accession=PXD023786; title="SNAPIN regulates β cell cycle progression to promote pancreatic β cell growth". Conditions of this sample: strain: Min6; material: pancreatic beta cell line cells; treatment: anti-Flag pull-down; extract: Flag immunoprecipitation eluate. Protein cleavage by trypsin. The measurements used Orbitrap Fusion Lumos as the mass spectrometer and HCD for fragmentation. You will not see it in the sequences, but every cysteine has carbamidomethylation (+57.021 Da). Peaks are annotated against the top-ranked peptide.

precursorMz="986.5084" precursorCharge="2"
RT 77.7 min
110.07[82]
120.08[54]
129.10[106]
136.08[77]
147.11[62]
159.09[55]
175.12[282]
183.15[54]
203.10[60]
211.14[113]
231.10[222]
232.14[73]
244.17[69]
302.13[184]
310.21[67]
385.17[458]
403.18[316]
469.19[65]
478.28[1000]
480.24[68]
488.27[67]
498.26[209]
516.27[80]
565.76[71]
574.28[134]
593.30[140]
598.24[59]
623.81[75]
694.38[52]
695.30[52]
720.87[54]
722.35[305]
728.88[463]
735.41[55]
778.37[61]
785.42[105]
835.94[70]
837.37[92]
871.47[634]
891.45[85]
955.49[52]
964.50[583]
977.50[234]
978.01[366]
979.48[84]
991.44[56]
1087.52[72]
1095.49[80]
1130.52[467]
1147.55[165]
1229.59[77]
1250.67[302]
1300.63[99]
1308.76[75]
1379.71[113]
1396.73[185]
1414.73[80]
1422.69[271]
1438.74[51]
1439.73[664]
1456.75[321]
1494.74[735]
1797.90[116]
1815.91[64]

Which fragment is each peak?
175.12 (y1 +R); 232.14 (y2 +G); 478.28 (y4 +FV); 593.30 (y5 +D); 722.35 (y6 +E); 837.37 (y7 +D); 1147.55 (y10 +PGR); 574.28 (y10^2); 623.81 (y11^2 +V); 1456.75 (y13 +PL); 728.88 (y13^2); 785.42 (y14^2 +I); 835.94 (y15^2 +T); 871.47 (y16^2 +A); 231.10 (b2 +TE); 302.13 (b3 +A); 403.18 (b4 +T); 516.27 (b5 +I); 1250.67 (b12); 1379.71 (b13 +E); 1494.74 (b14 +D); 1797.90 (b17 +FVG); 1130.52 (y10-17); 565.76 (y10-17^2); 1229.59 (y11-17); 1438.74 (y13-18); 1439.73 (y13-17); 385.17 (b4-18); 498.26 (b5-18); 203.10 (a2); 488.27 (a5); 977.50 (precursor-18^2); 183.15 (int. IP-28); 211.14 (int. IP); 310.21 (int. PLV); 120.08 (Imm-F); 978.01 (precursor-18^2 isotope)

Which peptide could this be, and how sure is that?
TEATIPLVPGRDEDFVGR
Certainty: near certain

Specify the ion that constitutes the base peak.
m/z 478.28 corresponds to y4, i.e. the last 4 residues (FVGR), charge 1+.